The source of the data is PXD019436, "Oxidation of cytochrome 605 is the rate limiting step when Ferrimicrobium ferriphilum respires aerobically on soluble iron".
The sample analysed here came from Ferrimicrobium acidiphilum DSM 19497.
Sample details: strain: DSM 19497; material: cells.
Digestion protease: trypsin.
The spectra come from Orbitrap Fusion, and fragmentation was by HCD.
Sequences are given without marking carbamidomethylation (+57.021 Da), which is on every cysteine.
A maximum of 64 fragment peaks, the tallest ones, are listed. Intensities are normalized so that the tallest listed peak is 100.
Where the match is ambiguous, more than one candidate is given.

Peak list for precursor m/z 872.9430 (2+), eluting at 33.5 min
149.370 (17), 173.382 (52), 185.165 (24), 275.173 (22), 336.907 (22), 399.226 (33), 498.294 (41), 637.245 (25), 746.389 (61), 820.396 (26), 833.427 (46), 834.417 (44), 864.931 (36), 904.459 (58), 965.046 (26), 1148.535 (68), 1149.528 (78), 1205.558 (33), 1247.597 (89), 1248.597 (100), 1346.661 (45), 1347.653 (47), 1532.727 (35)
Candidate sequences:
#1 VIDAVVDQ[+0.9840]ASPTLEMR: 0.85
#2 anything else: 0.15
PTMs: deamidation on Q8 | Theoretical neutral mass: 1743.8713 Da | Mass error: +0.1 ppm | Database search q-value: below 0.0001 | From protein: Putative methyltransferase YcgJ (ycgJ, A0A0D8FXX4) | Protein positions: 34-49 | Observed mass: 1743.871 Da | Order not shown by the fragments: V1-I2, D3-A4, D7-Q8, P11-R16
Assignments: 185.165 is a2+ | 399.226 is b4+ | 498.294 is b5+ | 746.389 is y6+ | 833.427 is y7+ | 904.459 is y8+ | 1148.535 is y10+ | 1149.528 is y10+ isotope | 1247.597 is y11+ | 1248.597 is y11+ isotope | 1346.661 is y12+ | 1347.653 is y12+ isotope | 1532.727 is y14+